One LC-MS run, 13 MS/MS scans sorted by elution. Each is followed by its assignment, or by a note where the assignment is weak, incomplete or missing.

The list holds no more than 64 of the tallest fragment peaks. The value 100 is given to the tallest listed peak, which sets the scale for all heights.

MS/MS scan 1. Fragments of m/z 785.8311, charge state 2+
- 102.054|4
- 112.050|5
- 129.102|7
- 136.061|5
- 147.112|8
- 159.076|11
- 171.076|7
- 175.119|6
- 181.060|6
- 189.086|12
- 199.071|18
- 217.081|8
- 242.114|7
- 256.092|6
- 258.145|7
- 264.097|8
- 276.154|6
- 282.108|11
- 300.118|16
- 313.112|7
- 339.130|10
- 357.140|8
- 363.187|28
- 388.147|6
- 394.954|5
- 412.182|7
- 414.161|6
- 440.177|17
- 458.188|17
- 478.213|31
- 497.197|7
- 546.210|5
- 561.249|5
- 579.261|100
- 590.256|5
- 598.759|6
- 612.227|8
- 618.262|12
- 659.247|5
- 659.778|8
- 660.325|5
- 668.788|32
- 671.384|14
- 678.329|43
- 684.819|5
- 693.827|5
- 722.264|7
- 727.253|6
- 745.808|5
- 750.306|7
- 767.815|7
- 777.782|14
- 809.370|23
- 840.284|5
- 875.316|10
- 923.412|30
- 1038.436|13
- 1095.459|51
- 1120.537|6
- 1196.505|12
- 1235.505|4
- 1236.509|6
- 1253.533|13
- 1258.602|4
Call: unassigned
Measured neutral mass: 1569.648 Da

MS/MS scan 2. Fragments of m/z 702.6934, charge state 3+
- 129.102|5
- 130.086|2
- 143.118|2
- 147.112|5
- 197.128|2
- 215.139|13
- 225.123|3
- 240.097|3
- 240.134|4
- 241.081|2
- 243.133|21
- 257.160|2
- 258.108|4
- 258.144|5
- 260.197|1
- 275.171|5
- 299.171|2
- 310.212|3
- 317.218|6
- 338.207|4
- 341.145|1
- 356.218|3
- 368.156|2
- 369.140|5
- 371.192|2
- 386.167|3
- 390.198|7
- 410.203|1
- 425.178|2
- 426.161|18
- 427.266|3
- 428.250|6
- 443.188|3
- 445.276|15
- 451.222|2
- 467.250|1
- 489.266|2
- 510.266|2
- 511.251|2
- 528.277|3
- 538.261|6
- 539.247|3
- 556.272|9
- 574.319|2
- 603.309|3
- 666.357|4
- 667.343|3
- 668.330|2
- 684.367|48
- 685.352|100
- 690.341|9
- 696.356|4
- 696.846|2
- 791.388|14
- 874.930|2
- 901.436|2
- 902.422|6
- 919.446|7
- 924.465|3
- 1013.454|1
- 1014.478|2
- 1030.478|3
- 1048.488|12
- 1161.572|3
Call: EKVNEIHLQTAHDSNLEK picked at isotope +1 85%
Measured neutral mass: 2105.058 Da (M+1 peak)
Fragment matches: y(1) = 147.112, b(2) = 258.144, y(1)-H2O = 129.102, b(2)-H2O = 240.134, p-H2O^3 = 696.356, y(16)^2 = 924.465, y(15)^2 = 874.930, y(9) = 1014.478, y(1)-NH3 = 130.086, y(12)^2 = 696.846

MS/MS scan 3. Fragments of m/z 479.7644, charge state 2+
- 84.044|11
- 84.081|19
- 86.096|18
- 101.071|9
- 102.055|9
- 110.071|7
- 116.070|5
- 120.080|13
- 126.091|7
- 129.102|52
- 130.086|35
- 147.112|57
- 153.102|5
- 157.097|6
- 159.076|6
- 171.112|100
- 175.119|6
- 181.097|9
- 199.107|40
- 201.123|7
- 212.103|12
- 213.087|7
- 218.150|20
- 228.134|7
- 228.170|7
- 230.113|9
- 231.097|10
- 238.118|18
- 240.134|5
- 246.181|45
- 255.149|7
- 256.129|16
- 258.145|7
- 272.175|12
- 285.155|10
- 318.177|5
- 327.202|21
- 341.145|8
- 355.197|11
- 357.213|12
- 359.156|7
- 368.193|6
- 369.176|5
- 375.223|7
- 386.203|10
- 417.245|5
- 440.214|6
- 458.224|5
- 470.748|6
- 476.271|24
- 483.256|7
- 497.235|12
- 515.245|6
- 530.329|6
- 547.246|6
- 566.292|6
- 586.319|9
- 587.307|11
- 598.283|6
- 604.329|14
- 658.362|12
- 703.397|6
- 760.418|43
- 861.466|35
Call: PTGVQTEVK 99%
Precursor mass error: +1.2 ppm
Measured neutral mass: 957.514 Da
Specificity: one end was not made by the enzyme
Fragment matches: a(2) = 171.112, y(1) = 147.112, y(1)-H2O = 129.102, y(2) = 246.181, y(7) = 760.418, b(2) = 199.107, y(1)-NH3 = 130.086, y(8) = 861.466, y(4) = 476.271, a(4) = 327.202, imm. K-NH3 = 84.081, b(3)-H2O = 238.118, b(3) = 256.129, y(5) = 604.329, internal QT-H2O = 212.103, y(3)-H2O = 357.213, imm. E-H2O = 84.044, b(4) = 355.197, y(5)-NH3 = 587.307, internal GVQ = 285.155, internal TE = 231.097, internal TGVQ = 386.203, imm. E = 102.055, y(5)-H2O = 586.319, b(2)-H2O = 181.097, internal QT = 230.113, imm. Q = 101.071, internal QTE-H2O = 341.145, y(3) = 375.223, internal QTE = 359.156, a(3) = 228.134, b(5) = 483.256, y(2)-H2O = 228.170, internal TGV = 258.145, internal TE-H2O = 213.087, y(6) = 703.397, b(6)-H2O = 566.292, internal TG = 159.076, internal GV = 157.097, internal TGV-H2O = 240.134, internal VQTE = 458.224

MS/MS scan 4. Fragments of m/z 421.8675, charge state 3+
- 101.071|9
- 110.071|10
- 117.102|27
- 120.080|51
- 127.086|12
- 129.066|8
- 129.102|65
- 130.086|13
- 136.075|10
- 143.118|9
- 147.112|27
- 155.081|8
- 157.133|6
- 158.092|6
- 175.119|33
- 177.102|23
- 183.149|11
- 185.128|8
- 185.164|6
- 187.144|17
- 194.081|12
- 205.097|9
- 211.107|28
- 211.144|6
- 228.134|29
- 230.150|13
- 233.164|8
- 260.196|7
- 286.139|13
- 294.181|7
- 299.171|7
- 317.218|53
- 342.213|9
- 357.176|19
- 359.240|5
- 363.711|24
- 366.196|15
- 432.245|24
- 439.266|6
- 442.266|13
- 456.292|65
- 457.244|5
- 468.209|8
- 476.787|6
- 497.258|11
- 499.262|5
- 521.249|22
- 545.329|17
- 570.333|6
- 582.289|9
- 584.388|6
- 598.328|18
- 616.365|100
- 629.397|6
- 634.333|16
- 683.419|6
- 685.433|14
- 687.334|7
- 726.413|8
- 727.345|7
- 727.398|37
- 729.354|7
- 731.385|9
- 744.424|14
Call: AGGFGFETANHR 40%; else APSTEGM[+15.9949]DAQLK 30%
Measured neutral mass: 1262.581 Da
Fragment matches (top candidate): imm. F = 120.080, y(1) = 175.119, y(4) = 497.258, imm. H = 110.071, y(3)-NH3^2 = 205.097, a(2) = 101.071, b(2) = 129.066, y(6) = 727.345, a(3) = 158.092

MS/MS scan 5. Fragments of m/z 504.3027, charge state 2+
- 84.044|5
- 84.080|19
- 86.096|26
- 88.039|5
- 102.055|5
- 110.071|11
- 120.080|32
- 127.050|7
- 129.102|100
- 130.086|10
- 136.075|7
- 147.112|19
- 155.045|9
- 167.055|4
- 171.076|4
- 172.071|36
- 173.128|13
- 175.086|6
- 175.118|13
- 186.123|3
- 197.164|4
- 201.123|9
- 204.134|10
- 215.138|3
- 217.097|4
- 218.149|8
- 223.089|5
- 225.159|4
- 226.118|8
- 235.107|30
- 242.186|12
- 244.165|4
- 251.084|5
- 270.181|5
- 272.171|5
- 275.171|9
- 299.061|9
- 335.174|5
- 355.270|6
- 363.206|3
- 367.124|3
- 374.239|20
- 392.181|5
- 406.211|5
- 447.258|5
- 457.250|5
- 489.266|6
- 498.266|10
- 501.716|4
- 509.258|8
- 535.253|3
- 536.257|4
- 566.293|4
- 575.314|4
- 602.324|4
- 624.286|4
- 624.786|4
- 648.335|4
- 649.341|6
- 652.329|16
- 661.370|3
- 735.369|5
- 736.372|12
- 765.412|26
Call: LKIYDVGAK picked at isotope +1 99%
Measured neutral mass: 1006.591 Da (M+1 peak)
Fragment matches: y(1)-H2O = 129.102, y(7) = 765.412, imm. L/I = 86.096, y(4) = 374.239, y(1) = 147.112, imm. K-NH3 = 84.080, y(6) = 652.329, b(2) = 242.186, y(1)-NH3 = 130.086, y(2)-NH3 = 201.123, y(3) = 275.171, y(2) = 218.149, imm. Y = 136.075, y(5) = 489.266, b(3) = 355.270, y(8)^2 = 447.258, internal IYD = 392.181, imm. D = 88.039, b(2)-NH3 = 225.159

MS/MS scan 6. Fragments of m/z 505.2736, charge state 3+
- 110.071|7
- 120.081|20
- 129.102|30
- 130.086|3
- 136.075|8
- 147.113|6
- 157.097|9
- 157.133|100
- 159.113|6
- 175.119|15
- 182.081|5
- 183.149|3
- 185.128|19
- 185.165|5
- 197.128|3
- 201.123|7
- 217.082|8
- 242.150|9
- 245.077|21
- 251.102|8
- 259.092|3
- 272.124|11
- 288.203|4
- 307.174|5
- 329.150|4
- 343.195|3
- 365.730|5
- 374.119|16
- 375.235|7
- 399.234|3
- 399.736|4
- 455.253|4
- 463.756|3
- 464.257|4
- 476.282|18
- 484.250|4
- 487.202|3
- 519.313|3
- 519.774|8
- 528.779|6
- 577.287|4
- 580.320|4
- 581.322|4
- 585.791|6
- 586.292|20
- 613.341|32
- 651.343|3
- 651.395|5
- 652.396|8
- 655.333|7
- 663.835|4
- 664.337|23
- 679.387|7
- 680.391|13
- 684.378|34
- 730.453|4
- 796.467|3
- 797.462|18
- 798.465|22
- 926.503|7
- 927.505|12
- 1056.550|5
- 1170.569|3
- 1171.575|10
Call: AIGVDEELAHTSIR picked at isotope +3 90%
Measured neutral mass: 1512.799 Da (M+3 peak)
Fragment matches: a(2) = 157.133, y(6) = 684.378, y(5) = 613.341, internal GV-CO = 129.102, y(12)^2 M+1 = 664.337, y(7) M+1 = 798.465, internal DE = 245.077, y(10)^2 M+1 = 586.292, b(2) = 185.128, y(7) = 797.462, y(4) = 476.282, internal DEE = 374.119, y(1) = 175.119, y(8) M+1 = 927.505, internal GVD = 272.124, y(10) M+1 = 1171.575, b(3) = 242.150, internal GV = 157.097, internal DE-CO = 217.082, imm. H = 110.071, y(3) = 375.235, y(8) = 926.503, internal SI = 201.123, y(10)^2 = 585.791, y(5)^2 = 307.174, y(12)^2 = 663.835, y(2) = 288.203, y(8)^2 M+1 = 464.257, y(7)^2 M+1 = 399.736, internal EE = 259.092, internal DEEL = 487.202, y(7)^2 = 399.234, y(8)^2 = 463.756, y(10) = 1170.569

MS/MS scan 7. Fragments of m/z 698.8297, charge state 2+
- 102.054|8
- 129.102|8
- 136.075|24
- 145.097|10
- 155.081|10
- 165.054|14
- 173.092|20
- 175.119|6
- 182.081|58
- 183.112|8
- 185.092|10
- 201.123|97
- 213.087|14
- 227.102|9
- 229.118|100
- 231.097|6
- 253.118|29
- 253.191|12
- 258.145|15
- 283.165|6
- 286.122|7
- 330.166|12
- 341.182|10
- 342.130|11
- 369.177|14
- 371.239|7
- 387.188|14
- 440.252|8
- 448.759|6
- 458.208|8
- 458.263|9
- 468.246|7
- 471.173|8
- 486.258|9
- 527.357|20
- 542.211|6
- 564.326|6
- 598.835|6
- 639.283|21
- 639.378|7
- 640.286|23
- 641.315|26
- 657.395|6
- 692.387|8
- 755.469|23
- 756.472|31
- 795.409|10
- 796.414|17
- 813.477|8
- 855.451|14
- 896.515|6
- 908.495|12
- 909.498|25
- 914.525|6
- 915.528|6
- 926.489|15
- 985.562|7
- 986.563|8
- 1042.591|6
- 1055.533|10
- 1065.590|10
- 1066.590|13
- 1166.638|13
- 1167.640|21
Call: DPEEAYQNFRK 99%
Precursor mass error: +2.1 ppm
Measured neutral mass: 1395.645 Da
Specificity: one end was not made by the enzyme
Fragment matches: y(10)^2 = 641.315, imm. Y = 136.075, y(7) = 926.489, b(2) = 213.087, y(6) = 855.451, b(3) = 342.130, a(2) = 185.092, y(8) = 1055.533, y(1)-H2O = 129.102, y(5) = 692.387, imm. E = 102.054, b(4) = 471.173, y(4) = 564.326, b(5) = 542.211

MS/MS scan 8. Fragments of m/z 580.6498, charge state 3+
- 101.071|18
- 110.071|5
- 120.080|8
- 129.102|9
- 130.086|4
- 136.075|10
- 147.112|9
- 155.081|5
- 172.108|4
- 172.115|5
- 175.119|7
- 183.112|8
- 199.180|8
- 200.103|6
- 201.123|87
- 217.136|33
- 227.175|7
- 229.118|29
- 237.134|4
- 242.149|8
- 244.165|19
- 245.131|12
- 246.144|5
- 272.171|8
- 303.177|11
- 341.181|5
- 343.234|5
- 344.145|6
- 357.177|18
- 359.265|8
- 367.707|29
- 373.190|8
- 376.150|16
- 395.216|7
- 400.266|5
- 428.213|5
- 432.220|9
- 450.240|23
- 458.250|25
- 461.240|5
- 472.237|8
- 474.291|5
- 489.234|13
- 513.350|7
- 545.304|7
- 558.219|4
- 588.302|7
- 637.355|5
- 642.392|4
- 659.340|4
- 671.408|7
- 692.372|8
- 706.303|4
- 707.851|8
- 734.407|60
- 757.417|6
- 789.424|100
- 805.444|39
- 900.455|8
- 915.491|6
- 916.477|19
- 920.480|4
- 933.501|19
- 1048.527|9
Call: no confident match
Measured neutral mass: 1738.928 Da

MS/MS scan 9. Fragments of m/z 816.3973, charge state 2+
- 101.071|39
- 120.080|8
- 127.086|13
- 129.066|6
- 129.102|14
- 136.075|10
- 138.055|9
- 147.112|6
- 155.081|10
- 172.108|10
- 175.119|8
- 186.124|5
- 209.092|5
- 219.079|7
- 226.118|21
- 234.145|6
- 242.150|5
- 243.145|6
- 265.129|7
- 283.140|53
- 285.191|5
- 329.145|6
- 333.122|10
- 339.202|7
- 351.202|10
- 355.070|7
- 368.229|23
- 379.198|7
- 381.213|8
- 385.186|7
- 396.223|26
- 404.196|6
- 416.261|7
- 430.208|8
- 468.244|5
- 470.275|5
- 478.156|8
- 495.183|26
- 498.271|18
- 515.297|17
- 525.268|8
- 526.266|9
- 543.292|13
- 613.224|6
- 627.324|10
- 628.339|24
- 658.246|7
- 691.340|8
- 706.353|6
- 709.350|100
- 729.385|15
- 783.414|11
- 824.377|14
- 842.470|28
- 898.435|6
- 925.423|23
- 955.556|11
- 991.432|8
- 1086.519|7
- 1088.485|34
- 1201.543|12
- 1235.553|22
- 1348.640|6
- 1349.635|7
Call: GPQLFYTDPSGSFSK picked at isotope +1 99%
Measured neutral mass: 1630.780 Da (M+1 peak)
Fragment matches: y(7) = 709.350, b(3) = 283.140, imm. Q = 101.071, y(10) = 1088.485, b(4) = 396.223, y(9) = 925.423, a(4) = 368.229, y(11) = 1235.553, internal PQ = 226.118, a(5) = 515.297, y(1)-H2O = 129.102, y(8) = 824.377, b(5) = 543.292, a(2) = 127.086, b(2) = 155.081, imm. Y = 136.075, b(5)-NH3 = 526.266, y(7)-H2O = 691.340, imm. F = 120.080, y(3) = 381.213, y(5) = 525.268, internal PQL = 339.202, y(12) M+1 = 1349.635, b(4)-NH3 = 379.198, b(3)-H2O = 265.129, b(6) = 706.353, y(2) = 234.145, y(1) = 147.112, internal PSGS = 329.145, y(12) = 1348.640, y(4) = 468.244, internal QL = 242.150

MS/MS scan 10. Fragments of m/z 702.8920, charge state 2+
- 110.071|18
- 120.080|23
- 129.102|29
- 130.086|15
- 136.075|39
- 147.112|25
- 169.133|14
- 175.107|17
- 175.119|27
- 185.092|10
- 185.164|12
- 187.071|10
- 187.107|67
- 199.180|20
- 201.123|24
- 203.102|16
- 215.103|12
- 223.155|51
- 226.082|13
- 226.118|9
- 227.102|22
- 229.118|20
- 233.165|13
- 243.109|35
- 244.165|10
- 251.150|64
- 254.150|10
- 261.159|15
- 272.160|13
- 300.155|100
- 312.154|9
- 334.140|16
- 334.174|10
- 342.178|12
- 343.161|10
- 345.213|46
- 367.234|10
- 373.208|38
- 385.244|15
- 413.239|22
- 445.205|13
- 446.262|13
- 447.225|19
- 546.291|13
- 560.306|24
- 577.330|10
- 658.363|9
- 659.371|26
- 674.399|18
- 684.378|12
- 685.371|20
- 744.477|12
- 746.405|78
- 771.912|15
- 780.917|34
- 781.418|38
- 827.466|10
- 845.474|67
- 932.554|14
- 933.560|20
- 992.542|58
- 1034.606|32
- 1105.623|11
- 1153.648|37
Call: unassigned
Measured neutral mass: 1403.769 Da

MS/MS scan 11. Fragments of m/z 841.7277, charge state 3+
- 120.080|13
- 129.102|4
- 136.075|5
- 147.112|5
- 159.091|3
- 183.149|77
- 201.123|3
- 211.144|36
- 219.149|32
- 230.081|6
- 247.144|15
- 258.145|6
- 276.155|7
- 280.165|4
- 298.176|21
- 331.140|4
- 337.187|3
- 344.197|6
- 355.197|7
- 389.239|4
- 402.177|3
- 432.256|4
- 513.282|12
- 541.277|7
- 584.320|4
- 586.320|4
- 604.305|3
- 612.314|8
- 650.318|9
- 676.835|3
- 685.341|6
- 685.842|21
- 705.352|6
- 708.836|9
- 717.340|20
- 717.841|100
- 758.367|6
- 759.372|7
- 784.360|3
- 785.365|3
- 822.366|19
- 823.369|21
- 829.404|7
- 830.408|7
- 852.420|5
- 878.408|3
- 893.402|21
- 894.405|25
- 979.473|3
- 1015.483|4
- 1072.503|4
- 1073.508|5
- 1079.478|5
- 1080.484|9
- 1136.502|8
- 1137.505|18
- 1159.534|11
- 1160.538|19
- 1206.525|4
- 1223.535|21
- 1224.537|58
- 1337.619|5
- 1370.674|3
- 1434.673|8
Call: YM[+15.9949]NTYLKPYPGYYFTGDGVTR picked at isotope +1 45%; else YMNTYLKPYP[+15.9949]GYYFTGDGVTR picked at isotope +1 15%; else YM[+15.9949]N[+0.9840]TYLKPYPGYYFTGDGVTR 5%
Measured neutral mass: 2522.161 Da (M+1 peak)
Fragment matches (top candidate): y(10)-H2O = 1160.538, imm. F = 120.080, y(7) = 705.352, y(8) = 852.420, imm. Y = 136.075, y(9) = 1015.483, y(4) = 432.256, y(6) = 604.305

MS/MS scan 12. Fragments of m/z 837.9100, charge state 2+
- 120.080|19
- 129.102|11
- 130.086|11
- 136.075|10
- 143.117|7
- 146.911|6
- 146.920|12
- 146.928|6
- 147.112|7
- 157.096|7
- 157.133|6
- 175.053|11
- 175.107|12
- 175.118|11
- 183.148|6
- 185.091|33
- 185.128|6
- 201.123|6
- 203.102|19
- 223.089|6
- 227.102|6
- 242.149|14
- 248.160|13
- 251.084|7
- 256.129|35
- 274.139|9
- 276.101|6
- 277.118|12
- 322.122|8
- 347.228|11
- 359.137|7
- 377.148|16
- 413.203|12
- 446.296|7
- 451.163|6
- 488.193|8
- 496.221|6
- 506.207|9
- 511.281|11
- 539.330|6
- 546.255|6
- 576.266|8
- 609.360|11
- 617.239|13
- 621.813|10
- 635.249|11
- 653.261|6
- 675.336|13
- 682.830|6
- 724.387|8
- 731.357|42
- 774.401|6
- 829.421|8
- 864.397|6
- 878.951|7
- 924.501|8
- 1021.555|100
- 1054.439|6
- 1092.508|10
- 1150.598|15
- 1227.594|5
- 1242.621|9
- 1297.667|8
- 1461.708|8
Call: TTACFEPSLDYVVTK picked at isotope +1 99%
Measured neutral mass: 1673.805 Da (M+1 peak)
Fragment matches: y(9) = 1021.555, b(3)-H2O = 256.129, b(2)-H2O = 185.091, imm. F = 120.080, b(2) = 203.102, b(4) = 377.148, y(10) = 1150.598, internal PSLDYV = 675.336, y(2) = 248.160, a(2) = 175.107, internal FE = 277.118, internal PSLD = 413.203, y(3) = 347.228, b(6)-H2O = 635.249, y(5) = 609.360, y(1)-NH3 = 130.086, y(1)-H2O = 129.102, internal AC = 175.053, y(9)^2 = 511.281, imm. Y = 136.075, b(5)-H2O = 506.207, b(3) = 274.139, internal ACF = 322.122, y(6) = 724.387, y(8) = 924.501, y(11) = 1297.667, internal PSLDY = 576.266, b(4)-H2O = 359.137, y(1) = 147.112, y(4) = 446.296, internal CF = 251.084, internal ACFE = 451.163, internal EP = 227.102, internal TAC = 276.101, internal SL = 201.123, internal CF-CO = 223.089, b(6) = 653.261

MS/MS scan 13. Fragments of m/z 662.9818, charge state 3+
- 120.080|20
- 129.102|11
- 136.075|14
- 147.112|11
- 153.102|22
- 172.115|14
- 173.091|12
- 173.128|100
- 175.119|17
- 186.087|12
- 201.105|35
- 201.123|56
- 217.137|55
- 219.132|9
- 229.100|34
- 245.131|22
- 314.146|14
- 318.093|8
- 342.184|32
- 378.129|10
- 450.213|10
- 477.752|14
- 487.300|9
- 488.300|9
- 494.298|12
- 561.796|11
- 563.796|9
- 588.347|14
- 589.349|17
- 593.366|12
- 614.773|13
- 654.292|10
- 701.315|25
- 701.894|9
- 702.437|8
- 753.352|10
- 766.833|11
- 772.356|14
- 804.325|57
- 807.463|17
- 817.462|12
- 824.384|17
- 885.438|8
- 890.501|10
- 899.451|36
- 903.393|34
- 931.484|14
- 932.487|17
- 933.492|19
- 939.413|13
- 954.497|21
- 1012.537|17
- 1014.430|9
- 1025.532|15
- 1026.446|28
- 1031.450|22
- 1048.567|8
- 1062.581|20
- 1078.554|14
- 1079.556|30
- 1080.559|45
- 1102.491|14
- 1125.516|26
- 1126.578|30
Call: PMLLSDDLAQVCGGHSMGR 99%
Precursor mass error: +5.7 ppm
Measured neutral mass: 1985.924 Da
Fragment matches: y(8) = 804.325, a(2) = 201.105, b(2) = 229.100, y(9) = 903.393, b(3) = 342.184, y(7) = 701.315, y(10) = 1031.450, y(1) = 175.119, b(7) = 772.356, y(11) = 1102.491, y(15)^2 = 766.833, y(4) = 450.213, y(10)-NH3 = 1014.430, b(8) = 885.438, internal SDD = 318.093

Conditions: The study asks whether two mirusvirus-like genomic elements in the marine protist Aurantiochytrium limacinum, an episome (AurliV-1) and a chromosomal integrant (AurliV-2), are expressed and produce virions. Proteomes of cells grown in standard medium and under starvation were compared by label-free DDA and DIA LC-MS/MS to detect and quantify viral proteins. Experimental condition: organism: Aurantiochytrium limacinum; strain: ATCC MYA-1381. Proteolysis: trypsin. How were the spectra acquired? On Orbitrap Fusion Lumos, using HCD.